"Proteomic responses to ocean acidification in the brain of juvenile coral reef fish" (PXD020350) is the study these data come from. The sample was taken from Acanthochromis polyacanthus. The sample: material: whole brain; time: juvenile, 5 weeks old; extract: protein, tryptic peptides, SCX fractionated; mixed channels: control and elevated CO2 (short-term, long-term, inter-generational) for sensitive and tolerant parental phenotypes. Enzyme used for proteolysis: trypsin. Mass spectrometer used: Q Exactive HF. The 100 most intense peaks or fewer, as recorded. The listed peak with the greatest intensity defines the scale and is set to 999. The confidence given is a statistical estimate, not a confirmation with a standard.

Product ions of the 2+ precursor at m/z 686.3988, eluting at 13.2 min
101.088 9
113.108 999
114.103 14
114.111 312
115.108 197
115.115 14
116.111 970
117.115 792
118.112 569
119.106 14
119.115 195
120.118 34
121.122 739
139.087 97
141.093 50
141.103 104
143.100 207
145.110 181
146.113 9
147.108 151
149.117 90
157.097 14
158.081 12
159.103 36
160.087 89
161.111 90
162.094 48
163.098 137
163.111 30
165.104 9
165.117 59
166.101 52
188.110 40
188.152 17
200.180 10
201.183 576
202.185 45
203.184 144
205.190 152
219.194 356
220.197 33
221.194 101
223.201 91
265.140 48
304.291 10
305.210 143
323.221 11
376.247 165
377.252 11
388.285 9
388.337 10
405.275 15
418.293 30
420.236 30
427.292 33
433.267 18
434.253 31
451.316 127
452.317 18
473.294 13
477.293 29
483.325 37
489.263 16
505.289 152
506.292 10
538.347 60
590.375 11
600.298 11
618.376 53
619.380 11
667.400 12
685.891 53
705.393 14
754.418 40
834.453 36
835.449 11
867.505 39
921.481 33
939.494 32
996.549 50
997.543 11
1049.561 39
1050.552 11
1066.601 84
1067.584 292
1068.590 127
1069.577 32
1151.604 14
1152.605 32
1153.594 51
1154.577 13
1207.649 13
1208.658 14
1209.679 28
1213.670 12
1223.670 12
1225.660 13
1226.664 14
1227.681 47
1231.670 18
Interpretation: [iTRAQ8plex]-AELSESK[iTRAQ8plex]
Certainty: 99%
Alternative assignments: none found
Calculated monoisotopic mass: 1370.7867 Da; Precursor mass error: -2.6 ppm; Observed mass: 1370.783 Da
Matched peaks: reporter = 113.108 | reporter = 114.103 | reporter = 114.111 | reporter = 115.108 | reporter = 115.115 | reporter = 116.111 | reporter = 117.115 | reporter = 118.112 | reporter = 119.106 | reporter = 119.115 | reporter = 120.118 | reporter = 121.122 | cleaved tag = 305.210 | b1+ = 376.247 | b1+ isotope = 377.252 | y5++ = 434.253 | y1+ = 451.316 | y1+ isotope = 452.317 | a2+ = 477.293 | b2+ = 505.289 | b2+ isotope = 506.292 | y2+ = 538.347 | a3+ = 590.375 | b3+ = 618.376 | b3+ isotope = 619.380 | y3+ = 667.400 | y4+ = 754.418 | b5+ = 834.453 | y5+ = 867.505 | b6+ = 921.481 | y6+ = 996.549